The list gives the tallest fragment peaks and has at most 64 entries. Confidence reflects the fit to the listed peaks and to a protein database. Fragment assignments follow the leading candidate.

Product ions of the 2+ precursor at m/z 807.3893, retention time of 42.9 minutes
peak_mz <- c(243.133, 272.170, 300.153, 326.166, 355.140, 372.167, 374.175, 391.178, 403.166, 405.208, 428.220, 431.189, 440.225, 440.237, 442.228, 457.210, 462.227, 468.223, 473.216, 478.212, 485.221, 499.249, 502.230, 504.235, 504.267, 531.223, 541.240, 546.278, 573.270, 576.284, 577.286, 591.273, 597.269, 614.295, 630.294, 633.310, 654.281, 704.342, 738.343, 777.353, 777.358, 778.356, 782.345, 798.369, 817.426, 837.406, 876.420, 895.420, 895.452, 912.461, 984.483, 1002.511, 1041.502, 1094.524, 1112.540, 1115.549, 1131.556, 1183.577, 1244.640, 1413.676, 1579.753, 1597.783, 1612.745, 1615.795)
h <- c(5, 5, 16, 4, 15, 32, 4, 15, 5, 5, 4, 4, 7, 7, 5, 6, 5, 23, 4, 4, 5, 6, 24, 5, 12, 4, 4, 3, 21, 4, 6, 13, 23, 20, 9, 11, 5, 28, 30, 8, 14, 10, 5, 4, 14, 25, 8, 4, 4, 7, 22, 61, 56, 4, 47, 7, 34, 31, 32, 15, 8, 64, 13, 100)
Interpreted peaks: 405.21 (y3 +ETR); 462.23 (y4 +G); 591.27 (y5 +E); 738.34 (y6 +F); 837.41 (y7 +V); 984.48 (y8 +F); 1041.50 (y9 +G); 1112.54 (y10 +A); 1183.58 (y11 +A); 1413.68 (y13 +VM); 300.15 (b3 +AEV); 431.19 (b4 +M); 502.23 (b5 +A); 573.27 (b6 +A); 630.29 (b7 +G); 777.36 (b8 +F); 876.42 (b9 +V); 1094.52 (y10-18); 798.37 (precursor-18^2); 778.36 (b8+i)
Suggested sequence: AEVMAAGFVFEGETR
Match probability: 99%
Modified residues: none | Elemental formula: C71H108N18O23S | Monoisotopic mass: 1612.7555 Da | Precursor error: +5.3 ppm | Share of listed intensity explained: 36% | Cleavages seen: 11 of 14

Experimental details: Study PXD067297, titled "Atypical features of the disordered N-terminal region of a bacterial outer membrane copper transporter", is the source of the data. The sample originates from Caulobacter vibrioides NA1000. The sample: strain: NA1000; medium: PYE. Protease for the digest: trypsin. What were the spectra measured on? timsTOF Pro.